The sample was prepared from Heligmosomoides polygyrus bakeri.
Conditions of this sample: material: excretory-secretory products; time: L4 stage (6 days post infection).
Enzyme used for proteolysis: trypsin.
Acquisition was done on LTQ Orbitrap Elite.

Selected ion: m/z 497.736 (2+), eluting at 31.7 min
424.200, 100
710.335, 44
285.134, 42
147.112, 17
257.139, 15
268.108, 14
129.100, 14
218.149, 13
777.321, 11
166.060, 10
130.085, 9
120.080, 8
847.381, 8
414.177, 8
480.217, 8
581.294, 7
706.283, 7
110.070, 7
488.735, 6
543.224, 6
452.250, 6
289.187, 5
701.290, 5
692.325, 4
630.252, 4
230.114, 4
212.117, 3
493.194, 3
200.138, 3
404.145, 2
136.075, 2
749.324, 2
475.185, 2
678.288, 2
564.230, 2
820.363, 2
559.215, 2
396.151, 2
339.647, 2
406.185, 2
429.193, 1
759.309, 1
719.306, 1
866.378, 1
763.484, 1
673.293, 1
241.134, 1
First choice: FHEEYAAK
Est. probability: 99%
Could also be: none in contention
Calculated mass: 993.4556 Da | Intensity explained: 79% | Bond coverage: 7 of 7 | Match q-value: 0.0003 | Neutral mass: 993.457 Da | Order not fixed by the main ion series: none
What each peak is: H immonium = 110.070, F immonium = 120.080, y1-NH3+ = 130.085, Y immonium = 136.075, y1+ = 147.112, y2-H2O+ = 200.138, y2+ = 218.149, a2+ = 257.139, b2+ = 285.134, y3+ = 289.187, internal-HEE = 396.151, b3+ = 414.177, y7++ = 424.200, y4+ = 452.250, prec-H2O++ = 488.735, internal-EEYA = 493.194, b4+ = 543.224, internal-HEEY = 559.215, y5+ = 581.294, a5+ = 678.288, y6-H2O+ = 692.325, b5+ = 706.283, y6+ = 710.335, a6+ = 749.324, b6-H2O+ = 759.309, b6+ = 777.321